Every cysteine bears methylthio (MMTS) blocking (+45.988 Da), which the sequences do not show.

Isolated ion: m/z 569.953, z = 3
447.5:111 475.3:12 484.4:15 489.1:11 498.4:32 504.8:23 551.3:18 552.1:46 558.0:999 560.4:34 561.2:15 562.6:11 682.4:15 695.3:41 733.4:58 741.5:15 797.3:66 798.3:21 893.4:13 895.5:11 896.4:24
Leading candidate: EITDKLDPTGEQYAK, 0.90
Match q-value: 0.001
Neutral mass: 1706.837 Da
Stretches of unproven order: E1-I2, T3-L6, P8-T9, G10-K15
Peak assignments:
447.5  y_8²⁺
797.3  b_7-H2O
733.4  y_13²⁺
695.3  y_6
498.4  b_9-H2O²⁺
504.8  y_9²⁺
798.3  b_7-H2O+i
893.4  y_8

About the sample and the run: The sample under study is from Bemisia tabaci. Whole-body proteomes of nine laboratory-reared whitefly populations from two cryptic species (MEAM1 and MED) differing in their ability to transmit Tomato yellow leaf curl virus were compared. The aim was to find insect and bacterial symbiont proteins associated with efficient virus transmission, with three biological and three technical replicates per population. Adults ground in liquid nitrogen, TCA-acetone precipitation, urea solubilisation, DTT reduction, MMTS blocking, trypsin digestion, SPE desalting; nanoLC C18 on LTQ Orbitrap Velos, top-10 DDA, triplicate injections with blanks. Recorded for this sample: material: whole adult insects; medium: cotton seedlings. Proteins were cut into peptides with trypsin. Data acquired on LTQ Orbitrap Velos. Fragment m/z values are accurate only to about 0.5.